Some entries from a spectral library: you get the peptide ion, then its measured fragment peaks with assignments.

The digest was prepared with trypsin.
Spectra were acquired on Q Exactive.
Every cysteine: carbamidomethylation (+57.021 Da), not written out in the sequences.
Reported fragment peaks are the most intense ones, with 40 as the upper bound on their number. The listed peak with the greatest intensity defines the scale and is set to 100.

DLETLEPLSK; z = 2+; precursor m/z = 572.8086
  84.045/4% = imm E-H2O
  84.081/6% = imm K-NH3
  86.097/38% = imm L/I
  88.040/3% = a1
  102.055/8% = imm E
  110.072/7%
  120.081/12%
  129.102/9% = y1-H2O
  130.086/4% = y1-NH3
  136.076/5%
  141.102/3%
  143.118/4%
  147.113/5% = y1
  159.092/3%
  171.113/3%
  173.129/3%
  175.119/3%
  183.113/8%
  183.149/4% = int(PL-CO)
  187.144/3% = int(TL-CO)
  201.123/100% = a2
  204.406/3%
  211.144/3% = int(PL)
  213.087/5%
  215.139/4% = int(TL)
  216.135/5% = y2-H2O
  229.118/24% = b2
  234.145/13% = y2
  243.134/4% = int(LE)
  280.166/4% = int(PLS-H2O)
  285.156/3%
  298.176/5% = int(PLS)
  358.161/3% = b3
  444.282/42% = y4
  555.314/8% = y5-H2O
  686.409/6% = y6
  746.426/3%
  787.456/12% = y7
  898.490/4% = y8-H2O
  916.499/8% = y8
Confidence in the match: 0.99

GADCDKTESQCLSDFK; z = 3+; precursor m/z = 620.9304
  129.066/61% = b2
  129.102/79% = y1-H2O
  130.086/23% = y1-NH3
  133.043/32% = imm C(cam)
  133.061/23%
  136.076/12%
  141.066/8%
  147.113/37% = y1
  159.076/5% = int(AD-CO)
  185.056/8%
  185.165/8%
  187.072/5% = int(AD)
  203.996/19%
  204.003/19%
  204.007/12%
  204.011/7%
  216.098/11% = a3
  226.119/11%
  235.108/13% = int(DF-CO)
  244.093/23% = b3
  244.129/10% = int(DK)
  246.127/20% = int(CL-CO)
  261.119/10%
  263.103/9% = int(DF)
  274.122/5% = int(CL)
  276.065/22% = int(DC)
  276.171/9% = y2-H2O
  294.181/100% = y2
  300.082/9%
  304.342/6%
  391.092/12% = int(DCD)
  409.208/16% = y3
  496.240/45% = y4
  609.324/28% = y5
  769.355/43% = y6
  877.333/8% = b8
  880.385/13% = y7-NH3
  984.447/18% = y8
  1114.490/8%
  1214.533/12% = y10
Confidence in the match: 0.99